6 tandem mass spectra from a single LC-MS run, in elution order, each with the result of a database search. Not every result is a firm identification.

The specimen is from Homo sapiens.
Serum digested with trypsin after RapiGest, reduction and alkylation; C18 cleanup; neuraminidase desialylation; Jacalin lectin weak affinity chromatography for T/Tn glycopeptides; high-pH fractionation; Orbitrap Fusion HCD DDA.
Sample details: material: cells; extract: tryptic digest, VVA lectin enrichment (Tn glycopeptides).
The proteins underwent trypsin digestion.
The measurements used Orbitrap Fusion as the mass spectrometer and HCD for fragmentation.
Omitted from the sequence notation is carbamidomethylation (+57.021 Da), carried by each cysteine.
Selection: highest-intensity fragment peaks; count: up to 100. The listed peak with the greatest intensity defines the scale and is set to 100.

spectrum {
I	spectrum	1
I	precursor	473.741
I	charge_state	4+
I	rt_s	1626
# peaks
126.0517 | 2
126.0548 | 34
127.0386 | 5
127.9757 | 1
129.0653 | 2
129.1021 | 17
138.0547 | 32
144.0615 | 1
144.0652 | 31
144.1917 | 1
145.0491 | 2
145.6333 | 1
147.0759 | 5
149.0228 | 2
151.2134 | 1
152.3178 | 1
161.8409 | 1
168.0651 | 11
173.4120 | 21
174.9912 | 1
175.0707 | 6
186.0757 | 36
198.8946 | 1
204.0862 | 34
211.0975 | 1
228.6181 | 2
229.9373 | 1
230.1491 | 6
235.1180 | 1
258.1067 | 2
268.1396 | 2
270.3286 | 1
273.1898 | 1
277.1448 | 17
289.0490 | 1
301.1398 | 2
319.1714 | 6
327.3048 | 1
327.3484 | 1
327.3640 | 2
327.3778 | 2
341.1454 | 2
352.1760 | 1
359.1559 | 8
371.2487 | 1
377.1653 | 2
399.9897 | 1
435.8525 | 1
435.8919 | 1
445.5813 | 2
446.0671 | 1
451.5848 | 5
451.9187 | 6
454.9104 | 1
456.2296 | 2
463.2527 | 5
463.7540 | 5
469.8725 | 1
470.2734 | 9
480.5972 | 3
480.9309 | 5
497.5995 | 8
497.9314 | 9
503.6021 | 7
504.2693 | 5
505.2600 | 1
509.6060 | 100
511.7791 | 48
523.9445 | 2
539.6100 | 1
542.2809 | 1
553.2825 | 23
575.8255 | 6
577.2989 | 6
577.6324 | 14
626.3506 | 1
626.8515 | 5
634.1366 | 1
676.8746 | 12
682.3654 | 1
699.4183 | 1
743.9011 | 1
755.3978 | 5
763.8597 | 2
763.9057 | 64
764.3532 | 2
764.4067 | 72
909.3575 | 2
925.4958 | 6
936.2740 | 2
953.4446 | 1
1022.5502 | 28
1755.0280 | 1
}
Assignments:
m/z 319.1714: y3
m/z 456.2296: y4
m/z 228.6181: y4^2+
m/z 553.2825: y5
m/z 277.1448: y5^2+
m/z 925.4958: y8
m/z 463.2527: y8^2+
m/z 1022.5502: y9
m/z 511.7791: y9^2+
m/z 575.8255: y10^2+
m/z 626.3506: y11^2+
m/z 676.8746: y12^2+
m/z 451.5848: y12^3+
m/z 480.5972: y13^3+
m/z 175.0707: b2
m/z 377.1653: b4
m/z 505.2600: b5
m/z 268.1396: y5-18^2+
m/z 258.1067: b3-18
m/z 359.1559: b4-18
m/z 147.0759: a2
m/z 138.0547: oxonium HexNAc fragment
m/z 144.0652: oxonium HexNAc fragment
m/z 168.0651: oxonium HexNAc-2H2O
m/z 186.0757: oxonium HexNAc-H2O
m/z 204.0862: oxonium HexNAc
m/z 509.6060: Y0^3+
m/z 577.2989: Y1^3+
m/z 763.9057: Y0^2+
m/z 230.1491: int. TK
m/z 235.1180: int. PH
m/z 470.2734: int. KPPF
m/z 451.9187: y12^3+ iso1
m/z 463.7540: y8^2+ iso1
m/z 764.4067: Y0^2+ iso1
Best match: SSTTKPPFKPHGSR, carrying O-linked sugar of composition HexNAc1Hex1 (+365.132 Da) at an undetermined site
Confidence: 90%

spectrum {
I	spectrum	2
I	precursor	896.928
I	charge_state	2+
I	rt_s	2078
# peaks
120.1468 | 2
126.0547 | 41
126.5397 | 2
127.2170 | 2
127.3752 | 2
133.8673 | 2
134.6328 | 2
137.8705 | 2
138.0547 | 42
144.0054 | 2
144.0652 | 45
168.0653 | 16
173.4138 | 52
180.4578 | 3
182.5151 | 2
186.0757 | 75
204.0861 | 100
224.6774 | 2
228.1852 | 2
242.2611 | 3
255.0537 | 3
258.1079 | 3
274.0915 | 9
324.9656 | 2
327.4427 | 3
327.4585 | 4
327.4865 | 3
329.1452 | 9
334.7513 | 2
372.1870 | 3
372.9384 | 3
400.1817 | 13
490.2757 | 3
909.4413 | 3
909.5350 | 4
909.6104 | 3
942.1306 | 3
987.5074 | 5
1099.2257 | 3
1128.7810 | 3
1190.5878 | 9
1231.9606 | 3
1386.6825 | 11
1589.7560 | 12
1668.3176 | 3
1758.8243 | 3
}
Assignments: -
Best match: no confident match

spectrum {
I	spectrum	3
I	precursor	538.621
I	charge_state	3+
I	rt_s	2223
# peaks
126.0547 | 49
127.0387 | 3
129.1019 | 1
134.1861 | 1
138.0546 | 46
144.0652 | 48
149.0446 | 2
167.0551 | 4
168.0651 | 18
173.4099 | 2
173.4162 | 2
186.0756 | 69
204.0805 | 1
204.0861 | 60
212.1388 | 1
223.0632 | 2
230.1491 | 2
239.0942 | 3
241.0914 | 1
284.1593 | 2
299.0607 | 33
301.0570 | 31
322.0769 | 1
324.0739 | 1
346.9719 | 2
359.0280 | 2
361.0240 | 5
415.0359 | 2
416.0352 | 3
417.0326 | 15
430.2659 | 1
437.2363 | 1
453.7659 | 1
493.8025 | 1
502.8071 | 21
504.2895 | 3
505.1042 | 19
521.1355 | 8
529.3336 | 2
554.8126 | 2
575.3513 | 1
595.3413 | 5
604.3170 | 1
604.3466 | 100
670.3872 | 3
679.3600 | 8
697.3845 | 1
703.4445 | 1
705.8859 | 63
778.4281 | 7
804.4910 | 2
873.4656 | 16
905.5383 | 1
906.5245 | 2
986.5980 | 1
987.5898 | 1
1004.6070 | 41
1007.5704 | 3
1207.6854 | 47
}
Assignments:
m/z 575.3513: y5
m/z 703.4445: y6
m/z 804.4910: y7
m/z 905.5383: y8
m/z 430.2659: b4
m/z 529.3336: b5
m/z 284.1593: b3-18
m/z 138.0546: oxonium HexNAc fragment
m/z 144.0652: oxonium HexNAc fragment
m/z 168.0651: oxonium HexNAc-2H2O
m/z 186.0756: oxonium HexNAc-H2O
m/z 204.0861: oxonium HexNAc
m/z 502.8071: Y0^2+
m/z 604.3466: Y1^2+
m/z 1004.6070: Y0
m/z 1207.6854: Y1
m/z 212.1388: int. TK-18
m/z 230.1491: int. TK
Best match: VTTKVSITR with O-linked sugar of composition HexNAc3 (+609.238 Da); the site is not settled
Confidence: 90%

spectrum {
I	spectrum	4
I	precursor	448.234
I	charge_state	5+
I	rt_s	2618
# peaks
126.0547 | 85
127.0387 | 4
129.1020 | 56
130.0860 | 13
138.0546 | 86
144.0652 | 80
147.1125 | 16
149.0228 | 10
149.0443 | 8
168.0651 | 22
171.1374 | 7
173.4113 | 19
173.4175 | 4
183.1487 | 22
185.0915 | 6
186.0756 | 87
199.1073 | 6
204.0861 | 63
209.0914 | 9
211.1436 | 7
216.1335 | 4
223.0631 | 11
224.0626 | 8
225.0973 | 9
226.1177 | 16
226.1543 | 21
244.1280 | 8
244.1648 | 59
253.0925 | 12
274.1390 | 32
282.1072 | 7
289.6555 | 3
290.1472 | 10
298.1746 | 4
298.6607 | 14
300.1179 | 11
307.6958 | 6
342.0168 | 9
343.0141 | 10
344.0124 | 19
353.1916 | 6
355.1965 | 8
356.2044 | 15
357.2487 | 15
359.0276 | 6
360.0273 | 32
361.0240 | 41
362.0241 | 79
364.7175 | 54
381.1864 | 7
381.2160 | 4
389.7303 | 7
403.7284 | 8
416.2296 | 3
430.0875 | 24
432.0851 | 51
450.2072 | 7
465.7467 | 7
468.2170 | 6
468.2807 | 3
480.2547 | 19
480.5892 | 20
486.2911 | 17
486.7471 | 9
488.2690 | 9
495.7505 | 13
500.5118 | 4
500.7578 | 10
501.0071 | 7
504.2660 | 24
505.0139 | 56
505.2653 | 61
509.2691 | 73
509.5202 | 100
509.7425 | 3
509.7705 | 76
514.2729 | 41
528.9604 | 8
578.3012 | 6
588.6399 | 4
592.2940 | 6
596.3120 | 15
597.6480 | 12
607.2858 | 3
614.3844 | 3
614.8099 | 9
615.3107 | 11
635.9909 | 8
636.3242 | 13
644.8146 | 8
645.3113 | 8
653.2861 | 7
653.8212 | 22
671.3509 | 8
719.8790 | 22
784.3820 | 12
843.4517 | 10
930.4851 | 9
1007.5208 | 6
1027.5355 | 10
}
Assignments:
m/z 147.1125: y1
m/z 244.1648: y2
m/z 357.2487: y3
m/z 486.2911: y4
m/z 614.3844: y5
m/z 307.6958: y5^2+
m/z 364.7175: y6^2+
m/z 843.4517: y7
m/z 930.4851: y8
m/z 465.7467: y8^2+
m/z 1027.5355: y9
m/z 514.2729: y9^2+
m/z 614.8099: y11^2+
m/z 671.3509: y12^2+
m/z 719.8790: y13^2+
m/z 480.2547: y13^3+
m/z 635.9909: y17^3+
m/z 244.1280: b2
m/z 381.1864: b3
m/z 468.2170: b4
m/z 596.3120: b5
m/z 298.6607: b5^2+
m/z 403.7284: b7^2+
m/z 1007.5208: b9
m/z 504.2660: b9^2+
m/z 653.8212: b12^2+
m/z 129.1020: y1-18
m/z 130.0860: y1-17
m/z 226.1543: y2-18
m/z 468.2807: y4-18
m/z 356.2044: y6-17^2+
m/z 505.2653: y9-18^2+
m/z 226.1177: b2-18
m/z 450.2072: b4-18
m/z 578.3012: b5-18
m/z 289.6555: b5-18^2+
m/z 290.1472: b5-17^2+
m/z 495.7505: b9-17^2+
m/z 644.8146: b12-18^2+
m/z 645.3113: b12-17^2+
m/z 216.1335: a2
m/z 353.1916: a3
m/z 138.0546: oxonium HexNAc fragment
m/z 144.0652: oxonium HexNAc fragment
m/z 168.0651: oxonium HexNAc-2H2O
m/z 186.0756: oxonium HexNAc-H2O
m/z 204.0861: oxonium HexNAc
m/z 509.2691: Y0^4+
m/z 183.1487: int. PI-28
m/z 185.0915: int. PS
m/z 211.1436: int. PI
m/z 225.0973: int. HS
m/z 253.0925: int. DH
m/z 282.1072: int. PSD-18
m/z 298.1746: int. PIS
m/z 300.1179: int. PSD
m/z 480.5892: y13^3+ iso1
m/z 509.5202: Y0^4+ iso1
m/z 509.7705: Y0^4+ iso2
m/z 615.3107: y11^2+ iso1
m/z 636.3242: y17^3+ iso1
Best match: KDHSKPISNPSDNKELPK plus O-linked sugar of composition HexNAc1 (+203.079 Da), site not determined
Confidence: 90%

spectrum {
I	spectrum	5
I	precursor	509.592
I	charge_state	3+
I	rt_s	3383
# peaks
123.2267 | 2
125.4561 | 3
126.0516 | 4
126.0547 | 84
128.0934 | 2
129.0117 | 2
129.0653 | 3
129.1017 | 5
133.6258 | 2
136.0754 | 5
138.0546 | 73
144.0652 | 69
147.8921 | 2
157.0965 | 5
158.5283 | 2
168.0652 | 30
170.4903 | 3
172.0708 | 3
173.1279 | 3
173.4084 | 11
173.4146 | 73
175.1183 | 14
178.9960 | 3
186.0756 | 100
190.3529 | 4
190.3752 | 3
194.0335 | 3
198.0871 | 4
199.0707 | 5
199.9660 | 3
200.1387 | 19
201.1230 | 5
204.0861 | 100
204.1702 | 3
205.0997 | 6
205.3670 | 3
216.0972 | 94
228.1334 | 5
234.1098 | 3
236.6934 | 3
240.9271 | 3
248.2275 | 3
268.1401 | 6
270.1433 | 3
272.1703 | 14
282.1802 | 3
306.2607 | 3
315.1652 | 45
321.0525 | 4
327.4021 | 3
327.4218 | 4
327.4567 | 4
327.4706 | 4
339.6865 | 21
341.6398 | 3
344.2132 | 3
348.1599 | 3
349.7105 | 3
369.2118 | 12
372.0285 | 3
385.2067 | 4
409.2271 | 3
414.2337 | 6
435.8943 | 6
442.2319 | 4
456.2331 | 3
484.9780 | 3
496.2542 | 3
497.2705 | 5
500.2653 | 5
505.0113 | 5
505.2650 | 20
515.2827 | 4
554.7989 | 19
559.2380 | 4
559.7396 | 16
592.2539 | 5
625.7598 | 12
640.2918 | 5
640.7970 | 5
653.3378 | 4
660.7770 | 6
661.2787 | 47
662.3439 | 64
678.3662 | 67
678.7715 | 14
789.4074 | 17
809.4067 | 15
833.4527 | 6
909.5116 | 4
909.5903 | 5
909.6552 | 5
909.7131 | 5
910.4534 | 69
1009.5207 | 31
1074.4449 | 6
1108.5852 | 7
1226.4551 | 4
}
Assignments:
m/z 175.1183: y1
m/z 272.1703: y2
m/z 409.2271: y3
m/z 678.3662: y6
m/z 339.6865: y6^2+
m/z 809.4067: y7
m/z 910.4534: y8
m/z 1009.5207: y9
m/z 505.2650: y9^2+
m/z 1108.5852: y10
m/z 554.7989: y10^2+
m/z 216.0972: b2
m/z 315.1652: b3
m/z 414.2337: b4
m/z 515.2827: b5
m/z 496.2542: y9-18^2+
m/z 198.0871: b2-18
m/z 199.0707: b2-17
m/z 497.2705: b5-18
m/z 138.0546: oxonium HexNAc fragment
m/z 144.0652: oxonium HexNAc fragment
m/z 168.0652: oxonium HexNAc-2H2O
m/z 186.0756: oxonium HexNAc-H2O
m/z 204.0861: oxonium HexNAc
m/z 662.3439: Y0^2+
m/z 173.1279: int. VT-28
m/z 201.1230: int. VT
m/z 270.1433: int. PTA
Best match: TNVVTMPTAHPR with O-linked sugar of composition HexNAc1 (+203.079 Da); the site is not settled
Confidence: 90%

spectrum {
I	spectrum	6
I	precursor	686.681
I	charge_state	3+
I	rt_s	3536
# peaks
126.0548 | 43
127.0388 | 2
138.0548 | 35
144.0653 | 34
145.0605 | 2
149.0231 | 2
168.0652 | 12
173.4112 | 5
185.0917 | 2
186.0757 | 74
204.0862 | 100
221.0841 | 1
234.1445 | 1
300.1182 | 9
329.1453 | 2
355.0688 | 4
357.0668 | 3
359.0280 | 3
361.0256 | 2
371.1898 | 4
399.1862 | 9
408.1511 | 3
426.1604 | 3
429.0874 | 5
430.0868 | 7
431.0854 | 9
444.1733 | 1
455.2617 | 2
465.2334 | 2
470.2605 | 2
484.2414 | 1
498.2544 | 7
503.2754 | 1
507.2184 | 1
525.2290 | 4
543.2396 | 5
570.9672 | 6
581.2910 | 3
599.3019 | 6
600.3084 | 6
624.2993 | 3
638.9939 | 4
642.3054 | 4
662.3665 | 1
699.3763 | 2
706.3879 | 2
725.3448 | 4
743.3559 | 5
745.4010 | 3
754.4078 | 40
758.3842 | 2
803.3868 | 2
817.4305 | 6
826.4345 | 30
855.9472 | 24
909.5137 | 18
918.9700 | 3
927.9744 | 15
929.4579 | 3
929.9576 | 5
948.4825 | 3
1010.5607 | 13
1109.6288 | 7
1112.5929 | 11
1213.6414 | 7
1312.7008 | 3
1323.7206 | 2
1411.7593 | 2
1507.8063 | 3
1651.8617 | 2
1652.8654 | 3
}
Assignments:
m/z 234.1445: y2
m/z 600.3084: y5
m/z 699.3763: y6
m/z 909.5137: y8
m/z 455.2617: y8^2+
m/z 1010.5607: y9
m/z 1109.6288: y10
m/z 1323.7206: y12
m/z 662.3665: y12^2+
m/z 1507.8063: y14
m/z 754.4078: y14^2+
m/z 503.2754: y14^3+
m/z 145.0605: b2
m/z 329.1453: b4
m/z 444.1733: b5
m/z 543.2396: b6
m/z 642.3054: b7
m/z 743.3559: b8
m/z 745.4010: y14-18^2+
m/z 426.1604: b5-18
m/z 525.2290: b6-18
m/z 624.2993: b7-18
m/z 725.3448: b8-18
m/z 138.0548: oxonium HexNAc fragment
m/z 144.0653: oxonium HexNAc fragment
m/z 168.0652: oxonium HexNAc-2H2O
m/z 186.0757: oxonium HexNAc-H2O
m/z 204.0862: oxonium HexNAc
m/z 826.4345: Y0^2+
m/z 927.9744: Y1^2+
m/z 1651.8617: Y0
m/z 185.0917: int. SP
m/z 300.1182: int. PSD
m/z 399.1862: int. PSDV
m/z 498.2544: int. PSDVV
m/z 599.3019: int. PSDVVT
m/z 1652.8654: Y0 iso1
Best match: GSPSDVVTPIVTQHSK and O-linked sugar of composition HexNAc2 (+406.159 Da), position not fixed by the fragments
Confidence: 90%